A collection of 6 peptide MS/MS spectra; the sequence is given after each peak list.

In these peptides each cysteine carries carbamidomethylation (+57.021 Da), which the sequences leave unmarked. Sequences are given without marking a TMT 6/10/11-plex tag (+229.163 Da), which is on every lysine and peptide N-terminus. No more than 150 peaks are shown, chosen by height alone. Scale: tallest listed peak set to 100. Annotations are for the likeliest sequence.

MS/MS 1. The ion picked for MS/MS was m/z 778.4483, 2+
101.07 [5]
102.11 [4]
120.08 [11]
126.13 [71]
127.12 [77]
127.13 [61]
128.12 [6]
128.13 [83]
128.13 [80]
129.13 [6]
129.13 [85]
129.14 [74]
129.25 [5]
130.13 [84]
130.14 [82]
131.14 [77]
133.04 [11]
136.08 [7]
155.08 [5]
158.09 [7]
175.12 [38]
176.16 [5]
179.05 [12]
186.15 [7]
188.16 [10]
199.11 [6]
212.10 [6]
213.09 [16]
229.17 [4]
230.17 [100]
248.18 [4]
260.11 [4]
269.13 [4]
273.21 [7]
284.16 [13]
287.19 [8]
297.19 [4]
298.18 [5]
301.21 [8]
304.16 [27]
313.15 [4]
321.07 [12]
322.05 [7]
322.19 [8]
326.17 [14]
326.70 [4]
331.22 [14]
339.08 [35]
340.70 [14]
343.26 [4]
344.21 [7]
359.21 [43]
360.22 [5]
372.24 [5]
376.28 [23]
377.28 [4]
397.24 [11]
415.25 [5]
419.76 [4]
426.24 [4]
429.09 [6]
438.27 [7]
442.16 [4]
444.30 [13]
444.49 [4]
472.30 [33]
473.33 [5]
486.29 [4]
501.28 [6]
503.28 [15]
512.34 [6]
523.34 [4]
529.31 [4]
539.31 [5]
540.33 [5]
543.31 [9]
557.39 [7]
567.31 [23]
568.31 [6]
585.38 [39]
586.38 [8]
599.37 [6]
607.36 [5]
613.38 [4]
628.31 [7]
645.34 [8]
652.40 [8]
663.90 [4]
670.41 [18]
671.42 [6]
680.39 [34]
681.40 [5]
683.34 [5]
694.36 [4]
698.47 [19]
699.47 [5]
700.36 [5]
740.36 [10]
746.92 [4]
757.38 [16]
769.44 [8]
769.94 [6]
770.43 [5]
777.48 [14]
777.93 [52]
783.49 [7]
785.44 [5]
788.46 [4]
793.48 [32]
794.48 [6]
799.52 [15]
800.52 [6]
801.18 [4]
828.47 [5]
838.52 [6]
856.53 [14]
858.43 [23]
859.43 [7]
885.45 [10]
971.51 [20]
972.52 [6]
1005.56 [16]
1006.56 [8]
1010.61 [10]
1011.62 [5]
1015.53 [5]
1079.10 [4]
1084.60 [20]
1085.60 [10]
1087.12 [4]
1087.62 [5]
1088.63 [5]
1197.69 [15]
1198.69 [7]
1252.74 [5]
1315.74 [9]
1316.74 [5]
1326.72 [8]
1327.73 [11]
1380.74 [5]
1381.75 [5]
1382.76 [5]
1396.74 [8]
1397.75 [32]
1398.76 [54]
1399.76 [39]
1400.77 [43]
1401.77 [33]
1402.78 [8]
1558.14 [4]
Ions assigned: [(175.12, "y1 +R"), (304.16, "y2 +E"), (700.36, "y6"), (757.38, "y7 +G"), (858.43, "y8 +T"), (971.51, "y9 +L"), (1084.60, "y10 +L"), (1197.69, "y11 +L"), (359.21, "b1 +E"), (472.30, "b2 +L"), (585.38, "b3 +L"), (698.47, "b4 +L"), (799.52, "b5 +T"), (856.53, "b6 +G"), (1010.61, "b8 +PG"), (1252.74, "b10 +LE"), (158.09, "y1-17"), (683.34, "y6-17"), (740.36, "y7-17"), (838.52, "b6-18"), (331.22, "a1"), (444.30, "a2"), (557.39, "a3"), (769.44, "prec-18^2"), (212.10, "internal GPG"), (230.17, "intact tag"), (126.13, "reporter ion"), (127.12, "reporter ion"), (127.13, "reporter ion"), (128.12, "reporter ion"), (128.13, "reporter ion"), (128.13, "reporter ion"), (129.13, "reporter ion"), (129.13, "reporter ion"), (129.14, "reporter ion"), (130.13, "reporter ion"), (130.14, "reporter ion"), (131.14, "reporter ion"), (360.22, "b1 M+1"), (586.38, "b3 M+1"), (699.47, "b4 M+1"), (769.94, "prec-18^2 M+1"), (800.52, "b5 M+1"), (859.43, "y8 M+1"), (972.52, "y9 M+1"), (1011.62, "b8 M+1"), (1085.60, "y10 M+1"), (1198.69, "y11 M+1")]
Possible identities:
  ELLLTGPGLEER: secure

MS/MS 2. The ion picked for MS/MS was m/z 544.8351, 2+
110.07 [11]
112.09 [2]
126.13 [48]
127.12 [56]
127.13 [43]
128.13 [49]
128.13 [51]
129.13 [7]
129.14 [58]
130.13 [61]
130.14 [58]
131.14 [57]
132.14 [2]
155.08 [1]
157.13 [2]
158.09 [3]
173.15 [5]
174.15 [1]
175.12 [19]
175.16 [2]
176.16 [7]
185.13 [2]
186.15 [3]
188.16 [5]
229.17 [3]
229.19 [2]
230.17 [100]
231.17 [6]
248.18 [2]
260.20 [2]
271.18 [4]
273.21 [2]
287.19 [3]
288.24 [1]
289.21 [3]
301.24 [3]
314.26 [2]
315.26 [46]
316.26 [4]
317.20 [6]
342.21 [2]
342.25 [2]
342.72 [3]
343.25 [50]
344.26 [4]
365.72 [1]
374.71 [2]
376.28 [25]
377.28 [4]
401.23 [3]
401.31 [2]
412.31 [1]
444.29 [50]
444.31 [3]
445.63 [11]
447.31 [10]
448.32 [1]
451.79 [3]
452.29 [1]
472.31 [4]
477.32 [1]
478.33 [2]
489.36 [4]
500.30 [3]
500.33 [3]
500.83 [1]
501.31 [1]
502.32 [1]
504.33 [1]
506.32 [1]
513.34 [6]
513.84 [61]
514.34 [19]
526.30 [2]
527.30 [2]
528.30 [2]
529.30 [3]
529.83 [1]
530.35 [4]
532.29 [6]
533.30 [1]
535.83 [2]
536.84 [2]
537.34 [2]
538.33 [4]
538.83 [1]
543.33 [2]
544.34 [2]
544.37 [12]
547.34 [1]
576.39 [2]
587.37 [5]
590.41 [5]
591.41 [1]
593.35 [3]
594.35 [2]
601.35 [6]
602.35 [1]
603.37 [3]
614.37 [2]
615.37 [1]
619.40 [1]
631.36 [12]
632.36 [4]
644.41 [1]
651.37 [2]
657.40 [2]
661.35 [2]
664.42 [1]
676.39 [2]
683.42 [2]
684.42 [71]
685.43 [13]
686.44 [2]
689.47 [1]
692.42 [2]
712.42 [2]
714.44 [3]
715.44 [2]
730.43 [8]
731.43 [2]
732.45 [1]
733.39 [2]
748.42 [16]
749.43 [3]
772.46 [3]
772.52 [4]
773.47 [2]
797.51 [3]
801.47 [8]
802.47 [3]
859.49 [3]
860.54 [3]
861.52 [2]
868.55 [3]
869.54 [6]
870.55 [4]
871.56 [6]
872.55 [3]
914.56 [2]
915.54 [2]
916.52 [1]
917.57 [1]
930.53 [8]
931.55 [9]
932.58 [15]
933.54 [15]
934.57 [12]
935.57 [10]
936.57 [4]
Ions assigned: [(175.12, "y1 +R"), (644.41, "y6"), (317.20, "b1 +S"), (532.29, "b4 +GAS"), (631.36, "b5 +V"), (730.43, "b6 +V"), (801.47, "b7 +A"), (914.56, "b8 +I"), (158.09, "y1-17"), (271.18, "y2-17"), (342.21, "y3-17"), (712.42, "b6-18"), (289.21, "a1"), (603.37, "a5"), (535.83, "prec-18^2"), (112.09, "imm(R-17)"), (230.17, "intact tag"), (126.13, "reporter ion"), (127.12, "reporter ion"), (127.13, "reporter ion"), (128.13, "reporter ion"), (128.13, "reporter ion"), (129.13, "reporter ion"), (129.14, "reporter ion"), (130.13, "reporter ion"), (130.14, "reporter ion"), (131.14, "reporter ion"), (132.14, "reporter ion M+1"), (231.17, "intact tag M+1"), (533.30, "b4 M+1"), (632.36, "b5 M+1"), (731.43, "b6 M+1"), (802.47, "b7 M+1")]
Possible identities:
  SGASVVAIR: probable

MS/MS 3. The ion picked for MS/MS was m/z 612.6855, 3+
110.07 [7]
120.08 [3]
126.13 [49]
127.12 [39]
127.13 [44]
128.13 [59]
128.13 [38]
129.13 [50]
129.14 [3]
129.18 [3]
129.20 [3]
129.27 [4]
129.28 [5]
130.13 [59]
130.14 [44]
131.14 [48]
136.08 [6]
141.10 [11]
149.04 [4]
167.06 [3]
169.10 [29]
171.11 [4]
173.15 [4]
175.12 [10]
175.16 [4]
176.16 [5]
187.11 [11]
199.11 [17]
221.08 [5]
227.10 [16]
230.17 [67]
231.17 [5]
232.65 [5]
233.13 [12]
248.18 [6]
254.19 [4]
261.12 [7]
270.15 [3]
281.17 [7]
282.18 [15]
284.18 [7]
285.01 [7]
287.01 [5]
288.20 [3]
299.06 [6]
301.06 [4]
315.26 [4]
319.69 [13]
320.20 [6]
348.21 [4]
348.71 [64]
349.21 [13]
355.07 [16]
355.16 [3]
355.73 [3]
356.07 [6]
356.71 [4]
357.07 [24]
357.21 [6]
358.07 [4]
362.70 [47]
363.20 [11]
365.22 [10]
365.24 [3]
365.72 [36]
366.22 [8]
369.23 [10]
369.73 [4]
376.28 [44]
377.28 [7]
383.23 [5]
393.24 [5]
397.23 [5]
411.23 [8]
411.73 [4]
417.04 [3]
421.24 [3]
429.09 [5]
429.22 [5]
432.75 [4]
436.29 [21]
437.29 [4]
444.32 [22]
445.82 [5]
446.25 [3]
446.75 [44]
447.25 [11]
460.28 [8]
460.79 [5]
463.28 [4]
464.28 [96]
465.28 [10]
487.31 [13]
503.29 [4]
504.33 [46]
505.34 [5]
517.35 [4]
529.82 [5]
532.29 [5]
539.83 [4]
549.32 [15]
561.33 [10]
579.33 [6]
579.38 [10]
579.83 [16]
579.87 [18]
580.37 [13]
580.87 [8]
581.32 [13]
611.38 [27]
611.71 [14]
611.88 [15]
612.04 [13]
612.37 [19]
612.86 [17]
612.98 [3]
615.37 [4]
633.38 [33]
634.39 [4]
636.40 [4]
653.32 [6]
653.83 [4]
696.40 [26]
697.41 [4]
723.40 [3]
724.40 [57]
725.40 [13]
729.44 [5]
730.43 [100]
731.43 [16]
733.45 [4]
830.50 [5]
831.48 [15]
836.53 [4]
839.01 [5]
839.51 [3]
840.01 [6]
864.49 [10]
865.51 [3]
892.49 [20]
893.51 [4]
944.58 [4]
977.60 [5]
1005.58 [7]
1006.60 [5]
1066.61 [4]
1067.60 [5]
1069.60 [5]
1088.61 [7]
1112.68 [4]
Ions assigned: [(376.28, "y1 +K"), (504.33, "y2 +Q"), (633.38, "y3 +E"), (730.43, "y4 +P"), (365.72, "y4^2"), (831.48, "y5 +T"), (464.28, "b2 +PH"), (232.65, "b2^2"), (561.33, "b3 +P"), (281.17, "b3^2"), (724.40, "b4 +Y"), (362.70, "b4^2"), (411.23, "b5^2 +P"), (892.49, "b6 +A"), (446.75, "b6^2"), (1005.58, "b7 +L"), (503.29, "b7^2"), (487.31, "y2-17"), (615.37, "y3-18"), (356.71, "y4-18^2"), (357.21, "y4-17^2"), (1088.61, "b8-18"), (436.29, "a2"), (696.40, "a4"), (864.49, "a6"), (141.10, "internal PA-28"), (169.10, "internal PA"), (171.11, "internal TP-28"), (199.11, "internal TP"), (227.10, "internal PE"), (233.13, "internal PY-28"), (261.12, "internal PY"), (282.18, "internal PAL"), (355.16, "internal PEQ"), (383.23, "internal PALT"), (429.22, "internal PYPA"), (110.07, "imm(H)"), (136.08, "imm(Y)"), (230.17, "intact tag"), (126.13, "reporter ion"), (127.12, "reporter ion"), (127.13, "reporter ion"), (128.13, "reporter ion"), (128.13, "reporter ion"), (129.13, "reporter ion"), (129.14, "reporter ion"), (130.13, "reporter ion"), (130.14, "reporter ion"), (131.14, "reporter ion"), (231.17, "intact tag M+1"), (363.20, "b4^2 M+1"), (366.22, "y4^2 M+1"), (377.28, "y1 M+1"), (411.73, "b5^2 M+1"), (437.29, "a2 M+1"), (447.25, "b6^2 M+1"), (465.28, "b2 M+1"), (505.34, "y2 M+1"), (725.40, "b4 M+1"), (731.43, "y4 M+1")]
Possible identities:
  PHPYPALTPEQK: secure

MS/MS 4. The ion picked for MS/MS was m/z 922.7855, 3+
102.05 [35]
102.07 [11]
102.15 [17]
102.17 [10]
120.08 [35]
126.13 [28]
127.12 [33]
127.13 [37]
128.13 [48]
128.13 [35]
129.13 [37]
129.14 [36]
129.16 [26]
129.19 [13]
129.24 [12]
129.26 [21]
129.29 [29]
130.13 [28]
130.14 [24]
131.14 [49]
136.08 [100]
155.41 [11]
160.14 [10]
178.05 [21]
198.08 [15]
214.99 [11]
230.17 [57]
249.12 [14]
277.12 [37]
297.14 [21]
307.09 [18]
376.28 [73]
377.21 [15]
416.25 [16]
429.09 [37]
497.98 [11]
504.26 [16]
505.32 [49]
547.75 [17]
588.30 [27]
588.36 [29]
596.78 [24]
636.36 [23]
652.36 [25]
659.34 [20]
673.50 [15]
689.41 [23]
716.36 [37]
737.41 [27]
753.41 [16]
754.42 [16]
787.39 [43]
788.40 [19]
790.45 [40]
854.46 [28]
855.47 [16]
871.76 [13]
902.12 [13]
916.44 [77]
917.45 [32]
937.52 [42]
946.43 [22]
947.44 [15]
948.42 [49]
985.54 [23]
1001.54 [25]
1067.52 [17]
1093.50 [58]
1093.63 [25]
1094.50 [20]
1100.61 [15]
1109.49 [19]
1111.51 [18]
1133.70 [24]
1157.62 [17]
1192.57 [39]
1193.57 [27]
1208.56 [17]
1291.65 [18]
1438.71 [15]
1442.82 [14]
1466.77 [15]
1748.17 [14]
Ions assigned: [(376.28, "y1 +K"), (505.32, "y2 +E"), (652.36, "y3 +M[Oxidation]"), (753.41, "y4 +T"), (377.21, "y4^2"), (854.46, "y5 +T"), (1001.54, "y6 +F"), (416.25, "b1 +W"), (588.30, "b3 +GD"), (659.34, "b4 +A"), (716.36, "b5 +G"), (787.39, "b6 +A"), (916.44, "b7 +E"), (588.36, "y3-64"), (689.41, "y4-64"), (937.52, "y6-64"), (917.45, "y14-17^2"), (102.05, "imm(E)"), (120.08, "imm(F)"), (136.08, "imm(Y)"), (230.17, "intact tag"), (126.13, "reporter ion"), (127.12, "reporter ion"), (127.13, "reporter ion"), (128.13, "reporter ion"), (128.13, "reporter ion"), (129.13, "reporter ion"), (129.14, "reporter ion"), (130.13, "reporter ion"), (130.14, "reporter ion"), (131.14, "reporter ion"), (754.42, "y4 M+1"), (855.47, "y5 M+1")]
Possible identities:
  WGDAGAEYVVESTGNFTTM[Oxidation]EK: secure

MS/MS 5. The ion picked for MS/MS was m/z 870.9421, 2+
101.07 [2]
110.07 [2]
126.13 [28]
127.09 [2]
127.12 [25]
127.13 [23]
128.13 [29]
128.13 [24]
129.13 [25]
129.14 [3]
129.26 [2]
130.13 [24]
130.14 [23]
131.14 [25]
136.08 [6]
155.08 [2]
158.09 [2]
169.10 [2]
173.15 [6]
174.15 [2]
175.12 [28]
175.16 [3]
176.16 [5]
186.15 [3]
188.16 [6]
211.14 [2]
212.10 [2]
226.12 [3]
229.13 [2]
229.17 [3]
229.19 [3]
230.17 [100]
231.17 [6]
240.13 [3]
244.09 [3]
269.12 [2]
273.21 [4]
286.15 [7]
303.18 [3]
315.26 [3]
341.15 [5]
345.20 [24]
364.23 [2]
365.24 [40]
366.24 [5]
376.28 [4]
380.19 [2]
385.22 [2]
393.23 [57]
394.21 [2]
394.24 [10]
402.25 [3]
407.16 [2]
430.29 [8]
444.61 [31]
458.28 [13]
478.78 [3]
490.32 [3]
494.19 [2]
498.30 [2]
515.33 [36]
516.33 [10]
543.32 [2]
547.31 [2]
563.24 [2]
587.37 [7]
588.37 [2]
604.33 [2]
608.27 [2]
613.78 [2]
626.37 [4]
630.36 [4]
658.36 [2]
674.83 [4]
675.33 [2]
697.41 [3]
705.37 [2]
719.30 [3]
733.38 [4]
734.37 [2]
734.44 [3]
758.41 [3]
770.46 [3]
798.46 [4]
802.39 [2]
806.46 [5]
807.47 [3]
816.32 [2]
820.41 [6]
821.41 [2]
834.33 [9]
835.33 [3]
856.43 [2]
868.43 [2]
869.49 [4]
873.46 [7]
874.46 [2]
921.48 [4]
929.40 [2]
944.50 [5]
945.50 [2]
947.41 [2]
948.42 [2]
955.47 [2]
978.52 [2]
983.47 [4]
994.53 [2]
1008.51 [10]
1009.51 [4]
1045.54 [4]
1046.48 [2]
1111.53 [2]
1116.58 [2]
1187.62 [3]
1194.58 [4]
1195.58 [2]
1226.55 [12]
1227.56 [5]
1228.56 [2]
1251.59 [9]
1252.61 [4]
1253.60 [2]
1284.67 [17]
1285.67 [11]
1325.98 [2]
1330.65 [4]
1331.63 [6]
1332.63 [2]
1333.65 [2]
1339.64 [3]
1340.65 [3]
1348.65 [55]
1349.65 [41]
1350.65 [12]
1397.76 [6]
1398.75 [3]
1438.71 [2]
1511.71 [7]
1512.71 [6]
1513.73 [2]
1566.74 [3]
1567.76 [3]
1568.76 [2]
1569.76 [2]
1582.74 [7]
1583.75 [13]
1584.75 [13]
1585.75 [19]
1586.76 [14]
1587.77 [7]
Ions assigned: [(175.12, "y1 +R"), (303.18, "y2 +Q"), (402.25, "y3 +V"), (515.33, "y4 +L"), (630.36, "y5 +D"), (758.41, "y6 +Q"), (921.48, "y7 +Y"), (1008.51, "y8 +S"), (1194.58, "y10 +GE"), (1251.59, "y11 +G"), (1348.65, "y12 +P"), (674.83, "y12^2"), (393.23, "b1 +Y"), (547.31, "b3 +PG"), (604.33, "b4 +G"), (733.38, "b5 +E"), (820.41, "b6 +S"), (983.47, "b7 +Y"), (1111.53, "b8 +Q"), (1226.55, "b9 +D"), (1339.64, "b10 +L"), (1438.71, "b11 +V"), (158.09, "y1-17"), (286.15, "y2-17"), (385.22, "y3-17"), (498.30, "y4-17"), (1330.65, "y12-18"), (1331.63, "y12-17"), (802.39, "b6-18"), (365.24, "a1"), (955.47, "a7"), (127.09, "internal PG-28"), (155.08, "internal PG"), (212.10, "internal PGG"), (244.09, "internal QD"), (341.15, "internal PGGE"), (407.16, "internal YQD"), (494.19, "internal SYQD"), (101.07, "imm(Q)"), (136.08, "imm(Y)"), (230.17, "intact tag"), (126.13, "reporter ion"), (127.12, "reporter ion"), (127.13, "reporter ion"), (128.13, "reporter ion"), (128.13, "reporter ion"), (129.13, "reporter ion"), (129.14, "reporter ion"), (130.13, "reporter ion"), (130.14, "reporter ion"), (131.14, "reporter ion"), (231.17, "intact tag M+1"), (366.24, "a1 M+1"), (394.24, "b1 M+1"), (516.33, "y4 M+1"), (675.33, "y12^2 M+1"), (734.37, "b5 M+1"), (821.41, "b6 M+1"), (1009.51, "y8 M+1"), (1195.58, "y10 M+1"), (1227.56, "b9 M+1"), (1228.56, "b9 M+2"), (1332.63, "y12-17 M+1"), (1340.65, "b10 M+1"), (1349.65, "y12 M+1"), (1350.65, "y12 M+2")]
Possible identities:
  YPGGESYQDLVQR: secure

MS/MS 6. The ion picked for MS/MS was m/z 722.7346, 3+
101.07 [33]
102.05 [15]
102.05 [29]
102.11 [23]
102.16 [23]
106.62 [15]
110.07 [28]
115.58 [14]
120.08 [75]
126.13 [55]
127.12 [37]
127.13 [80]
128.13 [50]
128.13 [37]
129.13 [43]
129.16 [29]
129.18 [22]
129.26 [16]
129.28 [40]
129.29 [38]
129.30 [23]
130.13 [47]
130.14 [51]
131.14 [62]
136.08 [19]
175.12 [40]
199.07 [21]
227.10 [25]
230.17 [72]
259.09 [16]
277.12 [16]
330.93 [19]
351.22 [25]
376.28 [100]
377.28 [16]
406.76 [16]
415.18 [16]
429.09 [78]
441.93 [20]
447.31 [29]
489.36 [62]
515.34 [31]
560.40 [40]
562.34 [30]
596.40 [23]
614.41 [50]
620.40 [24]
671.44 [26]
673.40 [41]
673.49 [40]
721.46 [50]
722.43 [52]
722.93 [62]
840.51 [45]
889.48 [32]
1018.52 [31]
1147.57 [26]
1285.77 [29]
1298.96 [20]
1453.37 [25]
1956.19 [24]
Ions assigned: [(376.28, "y1 +K"), (489.36, "y2 +L"), (560.40, "y3 +A"), (673.49, "y4 +L"), (673.40, "b4"), (889.48, "b6 +SE"), (1018.52, "b7 +E"), (1147.57, "b8 +E"), (101.07, "imm(Q)"), (102.05, "imm(E)"), (120.08, "imm(F)"), (126.13, "reporter ion"), (127.12, "reporter ion"), (127.13, "reporter ion"), (128.13, "reporter ion"), (128.13, "reporter ion"), (129.13, "reporter ion"), (130.13, "reporter ion"), (130.14, "reporter ion"), (131.14, "reporter ion"), (377.28, "y1 M+1")]
Possible identities:
  IAQMSEEEQFALALK: secure

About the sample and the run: The sample under study is from Rattus norvegicus. Protein cleavage by trypsin. Mass spectrometer used: LTQ Orbitrap Elite.